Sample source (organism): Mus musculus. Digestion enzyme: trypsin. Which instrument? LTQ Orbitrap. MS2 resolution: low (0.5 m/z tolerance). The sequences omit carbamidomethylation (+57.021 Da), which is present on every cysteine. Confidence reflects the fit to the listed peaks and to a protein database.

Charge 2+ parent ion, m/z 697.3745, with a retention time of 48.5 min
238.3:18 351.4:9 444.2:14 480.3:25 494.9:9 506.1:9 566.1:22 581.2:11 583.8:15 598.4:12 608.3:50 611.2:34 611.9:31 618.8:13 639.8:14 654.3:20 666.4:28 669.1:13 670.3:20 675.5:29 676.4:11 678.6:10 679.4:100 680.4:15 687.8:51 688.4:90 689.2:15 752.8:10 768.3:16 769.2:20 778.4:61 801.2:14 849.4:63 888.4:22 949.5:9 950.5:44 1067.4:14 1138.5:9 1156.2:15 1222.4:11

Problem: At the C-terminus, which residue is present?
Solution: R (arginine).

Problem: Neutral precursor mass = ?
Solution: Multiplying (m/z − 1.00728) by 2 gives a neutral mass of 1392.734 Da.

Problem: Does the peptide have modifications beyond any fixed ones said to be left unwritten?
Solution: Yes: a heavy SILAC label on R13.

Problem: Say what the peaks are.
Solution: 238.3 -> y2, 351.4 -> y3, 480.3 -> y4, 608.3 -> y5, 778.4 -> y7, 849.4 -> y8, 950.5 -> y9, 583.8 -> y11++, 444.2 -> b4, 670.3 -> b7-NH3, 768.3 -> b8-H2O, 1138.5 -> b11-H2O, 688.4 -> precursor-H2O++

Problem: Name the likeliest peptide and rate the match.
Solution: LDNTTAAVQELGR[+6.0201]
Probability correct: 99%

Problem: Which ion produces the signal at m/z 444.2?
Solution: The ion b4 accounts for m/z 444.2: the first 4 residues (LDNT), charge 1+.

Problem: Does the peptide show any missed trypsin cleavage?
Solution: Missed cleavages: none.

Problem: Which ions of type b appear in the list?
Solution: b4.